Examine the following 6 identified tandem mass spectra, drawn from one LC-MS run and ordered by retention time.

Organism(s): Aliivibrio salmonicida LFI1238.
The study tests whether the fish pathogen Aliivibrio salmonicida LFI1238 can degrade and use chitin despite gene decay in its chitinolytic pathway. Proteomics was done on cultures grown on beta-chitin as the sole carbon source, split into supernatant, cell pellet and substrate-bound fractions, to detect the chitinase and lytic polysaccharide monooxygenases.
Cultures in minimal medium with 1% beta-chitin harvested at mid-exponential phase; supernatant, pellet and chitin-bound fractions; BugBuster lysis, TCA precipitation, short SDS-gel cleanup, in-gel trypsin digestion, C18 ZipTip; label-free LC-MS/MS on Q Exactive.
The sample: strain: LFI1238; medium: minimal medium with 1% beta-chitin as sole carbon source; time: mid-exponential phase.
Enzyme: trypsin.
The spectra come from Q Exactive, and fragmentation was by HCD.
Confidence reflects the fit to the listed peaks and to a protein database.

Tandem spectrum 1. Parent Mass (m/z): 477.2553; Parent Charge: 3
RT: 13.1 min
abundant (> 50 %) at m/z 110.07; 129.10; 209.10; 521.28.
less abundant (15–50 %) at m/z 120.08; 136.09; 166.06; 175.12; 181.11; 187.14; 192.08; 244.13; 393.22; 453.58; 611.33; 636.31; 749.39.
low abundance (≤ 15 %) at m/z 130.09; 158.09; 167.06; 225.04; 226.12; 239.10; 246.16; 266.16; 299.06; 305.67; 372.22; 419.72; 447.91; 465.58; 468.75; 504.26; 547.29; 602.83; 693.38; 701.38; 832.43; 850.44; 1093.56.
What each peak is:
175.12	y1 +R
246.16	y2 +A
393.22	y3 +F
521.28	y4 +Q
636.31	y5 +D
749.39	y6 +L
850.44	y7 +T
1093.56	y9 +DK
547.29	y9++
611.33	y10++ +K
453.58	y11+++ +H
209.10	b2 +AH
158.09	y1-NH3
504.26	y4-NH3
832.43	y7-H2O
602.83	y10-NH3++
181.11	a2
244.13	int KD
266.16	int HK
372.22	int KDK
110.07	Imm-H
120.08	Imm-F
Best candidate: AHKDKTLDQFAR
Reliability: near certain
Backbone bonds with an ion: 10 of 11; Precursor neutral mass: 1428.744 Da

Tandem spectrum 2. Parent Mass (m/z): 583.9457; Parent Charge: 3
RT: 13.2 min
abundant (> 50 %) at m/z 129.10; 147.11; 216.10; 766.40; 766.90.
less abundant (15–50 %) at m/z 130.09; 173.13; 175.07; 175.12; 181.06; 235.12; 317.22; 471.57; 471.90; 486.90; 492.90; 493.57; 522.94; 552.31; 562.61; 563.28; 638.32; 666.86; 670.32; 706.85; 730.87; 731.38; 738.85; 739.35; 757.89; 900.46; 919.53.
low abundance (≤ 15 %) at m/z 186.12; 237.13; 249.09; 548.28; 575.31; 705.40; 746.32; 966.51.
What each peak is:
147.11	y1 +K
317.22	y3 +GL
575.31	y5 +EE
670.32	y12++
738.85	y13++ +H
492.90	y13+++
175.07	b2 +SS
129.10	y1-H2O
130.09	y1-NH3
638.32	y12-CH4SO++
706.85	y13-CH4SO++
562.61	prec-CH4SO+++
739.35	y13++ isotope
Best candidate: SSVHSYRGPGM(ox)EEGLK
Reliability: very likely
Backbone bonds with an ion: 6 of 15; Precursor neutral mass: 1748.815 Da

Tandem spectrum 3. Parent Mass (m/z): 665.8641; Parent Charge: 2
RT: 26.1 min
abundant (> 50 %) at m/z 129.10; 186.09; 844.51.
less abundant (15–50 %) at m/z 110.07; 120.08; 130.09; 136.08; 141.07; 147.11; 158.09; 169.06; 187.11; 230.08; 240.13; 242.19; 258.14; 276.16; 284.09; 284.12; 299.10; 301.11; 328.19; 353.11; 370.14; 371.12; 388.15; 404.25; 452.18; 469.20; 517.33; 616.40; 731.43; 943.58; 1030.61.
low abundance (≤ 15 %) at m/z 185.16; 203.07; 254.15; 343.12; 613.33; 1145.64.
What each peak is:
147.11	y1 +K
276.16	y2 +E
404.25	y3 +K
517.33	y4 +L
616.40	y5 +V
731.43	y6 +D
844.51	y7 +I
943.58	y8 +V
1030.61	y9 +S
1145.64	y10 +D
186.09	b2 +AN
301.11	b3 +D
388.15	b4 +S
129.10	y1-H2O
130.09	y1-NH3
258.14	y2-H2O
169.06	b2-NH3
284.09	b3-NH3
370.14	b4-H2O
371.12	b4-NH3
469.20	b5-H2O
158.09	a2
187.11	int SV
203.07	int DS
230.08	int ND
242.19	int LK
328.19	int VID
Best candidate: ANDSVIDVLKEK
Reliability: near certain
Backbone bonds with an ion: 10 of 11; Precursor neutral mass: 1329.714 Da

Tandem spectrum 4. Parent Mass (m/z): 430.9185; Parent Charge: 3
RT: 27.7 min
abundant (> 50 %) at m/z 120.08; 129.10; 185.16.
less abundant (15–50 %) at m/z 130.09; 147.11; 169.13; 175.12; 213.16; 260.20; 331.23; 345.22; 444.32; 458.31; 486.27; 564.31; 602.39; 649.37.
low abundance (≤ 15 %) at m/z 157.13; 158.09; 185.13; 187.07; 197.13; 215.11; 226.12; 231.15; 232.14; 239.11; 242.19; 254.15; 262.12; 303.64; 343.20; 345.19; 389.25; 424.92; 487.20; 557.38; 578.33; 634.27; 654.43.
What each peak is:
147.11	y1 +K
260.20	y2 +I
331.23	y3 +A
444.32	y4 +L
602.39	y6 +GT
242.19	b2 +KL
389.25	b3 +F
129.10	y1-H2O
130.09	y1-NH3
486.27	b4-NH3
424.92	prec-H2O+++
343.20	int GTLA
120.08	Imm-F
Best candidate: KLFNADGTLAIK
Reliability: near certain
Backbone bonds with an ion: 7 of 11; Precursor neutral mass: 1289.734 Da
Apparently also in the isolation window: THM(ox)TFPVLLGR (3+), giving y1 175.12, y2 232.14, b2 239.11, y3 345.22, y4 458.31, b4 487.20, y5 557.38, b5 634.27, y6 654.43

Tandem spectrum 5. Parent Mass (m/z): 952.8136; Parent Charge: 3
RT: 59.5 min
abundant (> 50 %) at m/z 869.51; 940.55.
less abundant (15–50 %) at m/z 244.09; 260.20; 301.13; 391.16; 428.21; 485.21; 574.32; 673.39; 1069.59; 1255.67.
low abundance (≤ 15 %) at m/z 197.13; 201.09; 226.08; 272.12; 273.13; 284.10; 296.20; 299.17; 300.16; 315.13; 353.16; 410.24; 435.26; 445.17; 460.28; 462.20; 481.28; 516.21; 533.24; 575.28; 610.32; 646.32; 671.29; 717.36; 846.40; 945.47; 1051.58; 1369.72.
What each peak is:
260.20	y2 +LK
460.28	y4 +AE
574.32	y5 +N
673.39	y6 +V
869.51	y8 +PV
435.26	y8++
940.55	y9 +A
1069.59	y10 +E
1255.67	y11 +W
1369.72	y12 +N
299.17	b3 +AIN
428.21	b4 +E
575.28	b5 +F
646.32	b6 +A
717.36	b7 +A
846.40	b8 +E
945.47	b9 +V
1051.58	y10-H2O
197.13	int PV
201.09	int AE
226.08	int NE-H2O
244.09	int NE
272.12	int AAE
273.13	int WN-CO
296.20	int PVV
300.16	int AEV
301.13	int WN
315.13	int NAE
391.16	int NEF
410.24	int PVVN
462.20	int NEFA
481.28	int PVVNA
485.21	int PSWN
610.32	int PVVNAE
671.29	int PSWNW
Best candidate: AINEFAAEVATPSWNWEAPVVNAELK
Reliability: near certain
Backbone bonds with an ion: 16 of 25; Precursor neutral mass: 2855.419 Da

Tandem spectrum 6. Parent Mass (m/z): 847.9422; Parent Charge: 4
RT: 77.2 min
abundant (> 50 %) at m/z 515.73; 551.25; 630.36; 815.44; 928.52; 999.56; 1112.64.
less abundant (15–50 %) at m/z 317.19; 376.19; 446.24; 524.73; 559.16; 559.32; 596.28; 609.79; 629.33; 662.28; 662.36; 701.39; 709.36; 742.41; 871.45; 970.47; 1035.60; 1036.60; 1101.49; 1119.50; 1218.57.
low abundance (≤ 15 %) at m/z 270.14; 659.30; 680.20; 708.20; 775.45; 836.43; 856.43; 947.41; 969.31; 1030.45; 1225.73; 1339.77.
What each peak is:
317.19	y3 +AAR
446.24	y4 +E
559.32	y5 +I
630.36	y6 +A
701.39	y7 +A
815.44	y8 +N
928.52	y9 +L
999.56	y10 +A
1112.64	y11 +L
1225.73	y12 +L
1339.77	y13 +N
662.28	b6
947.41	b9 +GEV
1119.50	b11 +TA
1218.57	b12 +V
1030.45	b10-H2O
1101.49	b11-H2O
Best candidate: TNAM(ox)DIGEVTAVISSISDQTNLLALNAAIEAAR
Reliability: very likely
Backbone bonds with an ion: 15 of 32; Precursor neutral mass: 3387.740 Da